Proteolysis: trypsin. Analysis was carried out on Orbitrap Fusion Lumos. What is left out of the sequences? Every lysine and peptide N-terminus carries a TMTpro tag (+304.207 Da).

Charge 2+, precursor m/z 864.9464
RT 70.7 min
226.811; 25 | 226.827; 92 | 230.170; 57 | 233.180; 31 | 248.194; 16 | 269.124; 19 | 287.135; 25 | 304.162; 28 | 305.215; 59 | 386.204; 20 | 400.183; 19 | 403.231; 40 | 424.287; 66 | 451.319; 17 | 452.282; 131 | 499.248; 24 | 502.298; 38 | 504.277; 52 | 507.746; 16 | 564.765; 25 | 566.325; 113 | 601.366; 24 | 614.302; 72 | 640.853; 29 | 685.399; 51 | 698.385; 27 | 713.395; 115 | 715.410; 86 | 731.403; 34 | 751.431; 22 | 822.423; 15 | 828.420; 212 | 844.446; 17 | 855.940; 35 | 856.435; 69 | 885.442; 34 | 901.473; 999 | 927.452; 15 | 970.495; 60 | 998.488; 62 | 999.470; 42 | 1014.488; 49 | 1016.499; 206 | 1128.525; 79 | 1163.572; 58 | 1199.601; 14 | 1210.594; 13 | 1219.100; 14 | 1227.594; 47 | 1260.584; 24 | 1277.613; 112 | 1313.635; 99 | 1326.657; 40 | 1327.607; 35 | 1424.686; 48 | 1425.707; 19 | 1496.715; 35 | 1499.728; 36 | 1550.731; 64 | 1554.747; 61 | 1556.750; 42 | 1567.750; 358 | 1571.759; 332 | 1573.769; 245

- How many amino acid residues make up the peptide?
  Its length is 12 residues.

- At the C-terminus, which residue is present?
  Arginine, i.e. R.

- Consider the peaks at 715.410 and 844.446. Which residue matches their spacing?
  The step is 129.036; glutamate (E) has residue mass 129.043 and matches it.

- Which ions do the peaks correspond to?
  {"y2": 304.162, "y3": 403.231, "y4": 502.298, "y5": 601.366, "y6": 715.410, "y7": 844.446, "y8": 901.473, "y9": 1016.499, "y10": 1163.572, "y11": 1277.613, "b1": 452.282, "b2": 566.325, "b3": 713.395, "b4": 828.420, "b5": 885.442, "b6": 1014.488, "b7": 1128.525, "b8": 1227.594, "b9": 1326.657, "y2-NH3": 287.135, "y3-NH3": 386.204, "y6-NH3": 698.385, "y9-H2O": 998.488, "y9-NH3": 999.470, "y11-NH3": 1260.584, "a1": 424.287, "a3": 685.399, "a8": 1199.601, "prec-H2O++": 855.940, "prec-NH3++": 856.435, "int GENV": 400.183, "whole tag": 305.215}

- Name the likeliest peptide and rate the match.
  FNFN(deam)GENVVVER, near certain, 99%

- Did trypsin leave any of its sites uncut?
  None present.

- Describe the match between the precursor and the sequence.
  Computed m/z 864.9474, giving -1.2 ppm error.

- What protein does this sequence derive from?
  Electron transfer flavoprotein subunit beta (etfB, Q6MRQ2), residues 147 to 158.

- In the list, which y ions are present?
  y2, y3, y4, y5, y6, y7, y8, y9, y10 and y11.